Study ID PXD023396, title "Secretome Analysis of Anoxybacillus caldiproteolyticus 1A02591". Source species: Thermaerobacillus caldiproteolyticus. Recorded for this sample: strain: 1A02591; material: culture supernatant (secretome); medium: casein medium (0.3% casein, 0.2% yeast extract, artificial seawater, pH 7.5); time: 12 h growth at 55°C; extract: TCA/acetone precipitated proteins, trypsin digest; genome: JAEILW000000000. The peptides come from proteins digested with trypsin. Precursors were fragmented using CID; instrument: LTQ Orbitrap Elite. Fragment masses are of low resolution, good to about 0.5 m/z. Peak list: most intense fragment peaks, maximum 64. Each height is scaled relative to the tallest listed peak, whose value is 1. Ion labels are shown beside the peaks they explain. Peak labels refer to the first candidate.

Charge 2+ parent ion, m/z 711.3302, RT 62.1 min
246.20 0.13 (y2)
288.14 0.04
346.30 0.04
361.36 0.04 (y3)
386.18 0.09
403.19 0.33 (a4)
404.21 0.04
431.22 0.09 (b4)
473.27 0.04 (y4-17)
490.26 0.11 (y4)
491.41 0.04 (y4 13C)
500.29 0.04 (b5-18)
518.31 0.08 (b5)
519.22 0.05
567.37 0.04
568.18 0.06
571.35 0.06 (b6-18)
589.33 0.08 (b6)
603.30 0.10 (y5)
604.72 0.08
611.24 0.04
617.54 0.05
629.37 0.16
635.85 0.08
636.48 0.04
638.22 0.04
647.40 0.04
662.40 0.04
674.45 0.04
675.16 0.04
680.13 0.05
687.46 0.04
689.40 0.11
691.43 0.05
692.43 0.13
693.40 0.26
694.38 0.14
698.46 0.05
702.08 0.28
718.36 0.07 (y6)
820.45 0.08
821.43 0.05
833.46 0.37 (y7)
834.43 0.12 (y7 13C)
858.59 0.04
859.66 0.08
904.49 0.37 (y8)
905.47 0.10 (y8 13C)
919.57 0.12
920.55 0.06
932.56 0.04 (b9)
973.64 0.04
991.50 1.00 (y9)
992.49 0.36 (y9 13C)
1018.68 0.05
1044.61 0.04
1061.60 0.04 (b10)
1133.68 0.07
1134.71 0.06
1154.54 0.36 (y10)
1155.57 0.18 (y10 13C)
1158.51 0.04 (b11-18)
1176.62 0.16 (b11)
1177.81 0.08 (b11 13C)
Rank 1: GPLYSADDIEDAR
Probability: 99%
Competing matches: -
Modifications: none
Elemental formula: C60H92N16O24
Monoisotopic mass: 1420.6470 Da
From protein: Agmatinase (HNR31_002930, A0A7V9Z8W6)
Protein positions: 186-198